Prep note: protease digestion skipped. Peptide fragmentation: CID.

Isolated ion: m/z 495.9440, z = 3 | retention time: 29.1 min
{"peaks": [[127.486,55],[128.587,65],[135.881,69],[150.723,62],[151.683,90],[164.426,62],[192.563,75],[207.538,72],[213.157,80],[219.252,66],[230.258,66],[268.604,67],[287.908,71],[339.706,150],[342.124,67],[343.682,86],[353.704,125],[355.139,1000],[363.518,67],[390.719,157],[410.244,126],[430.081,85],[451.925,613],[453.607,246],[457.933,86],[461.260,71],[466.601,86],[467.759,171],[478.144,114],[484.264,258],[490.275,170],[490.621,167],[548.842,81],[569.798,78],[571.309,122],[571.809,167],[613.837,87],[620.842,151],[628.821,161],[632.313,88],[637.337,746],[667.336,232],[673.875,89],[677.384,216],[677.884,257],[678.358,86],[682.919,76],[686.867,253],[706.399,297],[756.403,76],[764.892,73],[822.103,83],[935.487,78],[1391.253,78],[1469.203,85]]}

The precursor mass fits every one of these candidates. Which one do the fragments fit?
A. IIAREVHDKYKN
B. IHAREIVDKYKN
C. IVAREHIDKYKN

(C)
Count of matched b and y ions: 5 for A, 5 for B and 10 for C.

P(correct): 0.99
Fragment annotation:
ion	m/z
y5	667.336
y6^2	390.719
y10^2	637.337
y11^2	686.867
b2	213.157
b6	706.399
b6^2	353.704
b7^2	410.244
b8^2	467.759
b11^2	677.384
y10-17^2	628.821
y11-17^2	678.358
p-17^3	490.275
b11^2 isotope	677.884